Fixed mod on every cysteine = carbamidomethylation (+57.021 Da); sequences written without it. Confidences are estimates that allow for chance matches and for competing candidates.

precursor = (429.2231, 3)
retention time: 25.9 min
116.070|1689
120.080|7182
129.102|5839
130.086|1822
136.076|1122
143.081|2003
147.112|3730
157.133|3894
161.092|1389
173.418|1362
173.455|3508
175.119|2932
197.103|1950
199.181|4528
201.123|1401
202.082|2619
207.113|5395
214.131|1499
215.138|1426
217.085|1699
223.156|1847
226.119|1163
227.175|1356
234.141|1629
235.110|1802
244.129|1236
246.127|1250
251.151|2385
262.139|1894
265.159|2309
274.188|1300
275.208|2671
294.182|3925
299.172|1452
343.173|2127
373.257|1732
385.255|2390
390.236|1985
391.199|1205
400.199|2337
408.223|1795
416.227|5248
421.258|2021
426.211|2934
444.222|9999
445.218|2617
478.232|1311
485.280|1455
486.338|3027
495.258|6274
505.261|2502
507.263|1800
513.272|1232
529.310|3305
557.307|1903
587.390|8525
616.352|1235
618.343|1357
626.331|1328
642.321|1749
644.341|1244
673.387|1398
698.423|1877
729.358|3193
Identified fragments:
| m/z | ion |
|---|---|
| 147.112 | y1 +K |
| 294.182 | y2 +F |
| 408.223 | y3 +N |
| 495.258 | y4 +S |
| 642.321 | y5 +F |
| 729.358 | y6 +S |
| 214.131 | b2 +GR |
| 343.173 | b3 +E |
| 444.222 | b4 +T |
| 557.307 | b5 +I |
| 644.341 | b6 +S |
| 129.102 | y1-H2O |
| 130.086 | y1-NH3 |
| 391.199 | y3-NH3 |
| 478.232 | y4-NH3 |
| 197.103 | b2-NH3 |
| 426.211 | b4-H2O |
| 626.331 | b6-H2O |
| 416.227 | a4 |
| 529.310 | a5 |
| 120.080 | imm F |
Top hit: GRETISFSNFK - confident
Modifications: none; Chemical formula: C57H88N16O18; Mass error: +0.9 ppm; Share of listed intensity explained: 42%; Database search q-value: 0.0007; Taxon: Fusobacterium nucleatum; Residues whose order the peaks leave open: G1-R2

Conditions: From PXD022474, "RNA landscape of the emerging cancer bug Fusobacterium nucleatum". This one is from Fusobacterium nucleatum subsp. nucleatum ATCC 23726. The sample: strain: ATCC 23726. Digest: trypsin. Setup: Orbitrap Fusion, HCD.